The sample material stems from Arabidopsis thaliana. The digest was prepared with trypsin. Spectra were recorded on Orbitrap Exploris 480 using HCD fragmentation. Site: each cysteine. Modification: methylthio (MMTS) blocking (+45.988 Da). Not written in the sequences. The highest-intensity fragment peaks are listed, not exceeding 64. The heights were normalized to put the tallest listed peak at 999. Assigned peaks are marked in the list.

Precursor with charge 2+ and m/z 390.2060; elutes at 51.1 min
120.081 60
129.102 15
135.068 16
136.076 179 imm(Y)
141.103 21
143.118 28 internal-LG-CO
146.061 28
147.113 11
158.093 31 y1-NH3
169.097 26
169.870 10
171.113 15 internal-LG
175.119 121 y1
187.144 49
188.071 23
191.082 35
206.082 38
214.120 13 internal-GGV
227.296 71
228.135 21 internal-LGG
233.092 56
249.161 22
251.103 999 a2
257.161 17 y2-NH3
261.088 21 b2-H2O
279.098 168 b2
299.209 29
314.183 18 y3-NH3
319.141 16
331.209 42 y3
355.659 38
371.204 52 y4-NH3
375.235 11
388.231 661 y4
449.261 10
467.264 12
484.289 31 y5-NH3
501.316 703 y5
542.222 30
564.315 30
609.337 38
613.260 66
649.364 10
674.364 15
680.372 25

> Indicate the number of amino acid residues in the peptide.
It contains 7 residues.

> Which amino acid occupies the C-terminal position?
Arginine, symbol R.

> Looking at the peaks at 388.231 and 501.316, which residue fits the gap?
The peaks are 113.085 apart, matching leucine or isoleucine (L/I) with residue mass 113.084.

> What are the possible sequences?
DYLGGVR (0.98)

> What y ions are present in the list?
y1, y3, y4 and y5.

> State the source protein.
N-lysine methyltransferase (At1g78150, F4IA48), residues 285 to 291 (other genes whose proteins hold it: 1).